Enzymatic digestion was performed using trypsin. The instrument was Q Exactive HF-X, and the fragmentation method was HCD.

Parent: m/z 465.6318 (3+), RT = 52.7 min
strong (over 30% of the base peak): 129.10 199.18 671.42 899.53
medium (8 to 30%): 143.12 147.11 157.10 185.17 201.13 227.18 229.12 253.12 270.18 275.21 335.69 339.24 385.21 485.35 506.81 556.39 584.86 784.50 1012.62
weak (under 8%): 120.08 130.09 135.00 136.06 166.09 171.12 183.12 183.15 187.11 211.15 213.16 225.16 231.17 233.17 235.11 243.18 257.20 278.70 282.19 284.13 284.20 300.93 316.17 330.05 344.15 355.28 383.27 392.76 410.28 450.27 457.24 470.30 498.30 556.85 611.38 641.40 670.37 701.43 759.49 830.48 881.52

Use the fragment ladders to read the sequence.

Neutral precursor mass: 1393.874 Da, from m/z 465.6318 at charge 3+.

Here is the y series, read from the C-terminus and starting from water plus a proton (19.018):
y1 147.11: +128.09 = K
y2 275.21: +128.10 = K
y4 485.35: +210.14 = a gap that could be L/I + P
y5 556.39: +71.04 = A
y6 671.42: +115.03 = D
y7 784.50: +113.08 = L/I
y8 899.53: +115.03 = D
y9 1012.62: +113.09 = L/I
Whole peptide (MH+) minus the last y ion: 382.26 = a gap, left open

From the N-terminus, the b series, with one proton (1.007) as its origin:
b2 227.18: +226.17 = possibly L/I + L/I
b3 284.20: +57.02 = G
b4 383.27: +99.07 = V
b6 611.38: +228.11 = a gap that could be D + L/I, or E + V, or M + P

That gives <gap 226.17>GVLDLDA<gap 210.14>KK; these steps do not settle the rest. Read L as L or I.

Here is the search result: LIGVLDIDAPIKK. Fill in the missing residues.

226.17: LI, 226.168 by calculation
210.14: PI, 210.137 by calculation
Whole peptide: calculated 1393.854 Da, measured 1393.874.

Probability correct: 0.99
Fragment annotation:
y1-H2O: 129.10
y1-NH3: 130.09
int IG-CO: 143.12
y1: 147.11
int GV: 157.10
int IG: 171.12
int PI-CO: 183.15
int VL-CO: 185.17
a2: 199.18
int LD-CO: 201.13
int PI: 211.15
int VL: 213.16
b2: 227.18
int LD: 229.12
y4(2+): 243.18
y2-H2O: 257.20
y5-NH3(2+): 270.18
y2: 275.21
y5(2+): 278.70
int API: 282.19
int DAP: 284.13
b3: 284.20
int PIK: 339.24
int DID: 344.15
a4: 355.28
b4: 383.27
int GVLD: 385.21
y7(2+): 392.76
int APIK: 410.28
y8(2+): 450.27
int LDID: 457.24
y4: 485.35
y9-NH3(2+): 498.30
y9(2+): 506.81
y5: 556.39
y11(2+): 584.86
b6: 611.38
y12(2+): 641.40
y6: 671.42
y7: 784.50
y8-H2O: 881.52
y8: 899.53
y9: 1012.62